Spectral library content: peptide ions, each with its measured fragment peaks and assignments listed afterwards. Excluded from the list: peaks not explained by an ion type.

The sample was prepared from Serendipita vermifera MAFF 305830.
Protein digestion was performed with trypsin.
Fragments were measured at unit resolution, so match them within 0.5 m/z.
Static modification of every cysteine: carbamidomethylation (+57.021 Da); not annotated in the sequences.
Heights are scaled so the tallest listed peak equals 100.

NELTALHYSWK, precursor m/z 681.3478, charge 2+
244.0 (17%) b2; 420.4 (18%) y3; 458.3 (19%) b4; 512.2 (7%) b5-NH3; 529.4 (6%) b5; 560.3 (34%) y9^2+; 583.4 (21%) y4; 624.5 (45%) y10^2+; 642.3 (14%) b6; 672.4 (100%) precursor-H2O^2+;
720.6 (65%) y5; 721.6 (14%) y5 isotope; 779.4 (14%) b7; 833.4 (42%) y6; 834.4 (13%) y6 isotope; 904.3 (48%) y7; 905.5 (11%) y7 isotope; 942.5 (22%) b8; 988.5 (6%) y8-NH3; 1005.7 (94%) y8;
1029.7 (24%) b9; 1118.4 (21%) y9; 1119.6 (14%) y9 isotope
Confidence: firm

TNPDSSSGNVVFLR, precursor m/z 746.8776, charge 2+
435.4 (10%) y3; 436.3 (1%) y3 isotope; 533.4 (3%) y10^2+; 534.3 (9%) y4; 535.5 (3%) y4 isotope; 584.3 (3%) b6-H2O; 630.6 (14%) y12-H2O^2+; 639.3 (100%) y12^2+; 689.3 (15%) b7; 729.1 (12%) b8-NH3;
730.0 (1%) b8-NH3 isotope; 804.7 (13%) y7; 805.6 (3%) y7 isotope; 891.7 (4%) y8; 959.3 (5%) b10; 978.6 (4%) y9; 1058.7 (2%) b11; 1277.6 (7%) y12; 1318.8 (4%) b13
Confidence: firm